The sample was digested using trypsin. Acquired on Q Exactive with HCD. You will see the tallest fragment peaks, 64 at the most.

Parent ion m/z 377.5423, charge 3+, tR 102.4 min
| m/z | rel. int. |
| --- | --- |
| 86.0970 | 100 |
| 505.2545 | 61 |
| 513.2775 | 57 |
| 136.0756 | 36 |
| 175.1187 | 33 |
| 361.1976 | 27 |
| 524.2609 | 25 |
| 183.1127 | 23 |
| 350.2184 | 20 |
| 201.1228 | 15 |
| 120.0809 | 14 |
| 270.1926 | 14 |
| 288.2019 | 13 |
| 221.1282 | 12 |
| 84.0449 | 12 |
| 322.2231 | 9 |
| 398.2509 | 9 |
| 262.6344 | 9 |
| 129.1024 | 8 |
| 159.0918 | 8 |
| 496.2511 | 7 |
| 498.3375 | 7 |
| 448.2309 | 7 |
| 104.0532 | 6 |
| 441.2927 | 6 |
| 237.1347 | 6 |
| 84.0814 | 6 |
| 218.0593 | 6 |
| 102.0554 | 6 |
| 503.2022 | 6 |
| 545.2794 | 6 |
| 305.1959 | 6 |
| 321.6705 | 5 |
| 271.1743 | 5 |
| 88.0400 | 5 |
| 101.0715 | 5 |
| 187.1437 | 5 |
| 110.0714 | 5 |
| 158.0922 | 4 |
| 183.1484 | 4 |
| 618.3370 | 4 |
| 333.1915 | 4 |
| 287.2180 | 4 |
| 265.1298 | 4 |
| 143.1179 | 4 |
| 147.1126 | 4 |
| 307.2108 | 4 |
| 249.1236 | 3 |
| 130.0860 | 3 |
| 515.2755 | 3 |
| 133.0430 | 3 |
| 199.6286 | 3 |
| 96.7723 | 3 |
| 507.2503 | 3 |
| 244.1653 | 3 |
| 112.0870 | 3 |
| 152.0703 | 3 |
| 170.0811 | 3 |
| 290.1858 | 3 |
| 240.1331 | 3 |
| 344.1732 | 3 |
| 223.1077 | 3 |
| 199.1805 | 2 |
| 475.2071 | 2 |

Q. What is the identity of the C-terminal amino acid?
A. R, that is, arginine.

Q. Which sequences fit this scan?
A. RLQDIGC[Carbamidomethyl]LR 99%

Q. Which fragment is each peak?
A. 84.0449 (Q-17 immonium) | 86.0970 (L/I immonium) | 88.0400 (D immonium) | 101.0715 (Q immonium) | 112.0870 (R-17 immonium) | 133.0430 (C(cam) immonium) | 158.0922 (y1-17) | 175.1187 (y1) | 199.6286 (b3^2) | 218.0593 (internal-GC[Carbamidomethyl]) | 270.1926 (b2) | 271.1743 (y2-17) | 288.2019 (y2) | 333.1915 (b6-18^2) | 398.2509 (b3) | 448.2309 (y3) | 496.2511 (b4-17) | 505.2545 (y4) | 513.2775 (b4) | 618.3370 (y5)

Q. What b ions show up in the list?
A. b2, b3 and b4.

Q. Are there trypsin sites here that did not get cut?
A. n = 1; after R1.

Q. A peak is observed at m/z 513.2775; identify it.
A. Peak at m/z 513.2775, assigned b4: the first 4 residues (RLQD), charge 1+.

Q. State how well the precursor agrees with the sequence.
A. The calculated m/z equals 377.5415; accordingly, the error equals +2.2 ppm.